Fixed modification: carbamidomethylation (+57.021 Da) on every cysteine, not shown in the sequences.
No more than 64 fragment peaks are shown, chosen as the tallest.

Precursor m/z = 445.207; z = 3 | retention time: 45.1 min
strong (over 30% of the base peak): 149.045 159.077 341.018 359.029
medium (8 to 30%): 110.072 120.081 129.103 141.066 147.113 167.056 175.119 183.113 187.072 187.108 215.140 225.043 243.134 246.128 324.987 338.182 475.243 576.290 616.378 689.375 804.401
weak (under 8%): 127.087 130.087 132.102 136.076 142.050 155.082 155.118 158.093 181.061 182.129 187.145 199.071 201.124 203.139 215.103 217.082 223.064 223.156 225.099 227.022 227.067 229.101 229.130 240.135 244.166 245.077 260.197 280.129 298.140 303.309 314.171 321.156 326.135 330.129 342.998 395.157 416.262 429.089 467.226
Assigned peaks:
175.12	y1
338.18	y2
475.24	y3
576.29	y4
689.38	y5
804.40	y6
187.07	b2
158.09	y1-NH3
321.16	y2-NH3
159.08	a2
330.13	internal DVD
467.23	internal DLTH
110.07	H immonium
136.08	Y immonium
Peptide call: DAEDVDLTHYR - almost certain
Modifications: none; Monoisotopic mass: 1332.5946 Da; Explained intensity: 28%; Bonds covered: 7 of 10; Species: Mus musculus; Order taken from the database: D1-A2, E3-V5

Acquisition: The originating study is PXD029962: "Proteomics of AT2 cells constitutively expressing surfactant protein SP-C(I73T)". The analysed material came from Mus musculus. The peptides come from proteins digested with trypsin. The peptide ions were fragmented by HCD; the mass spectrometer was Q Exactive HF.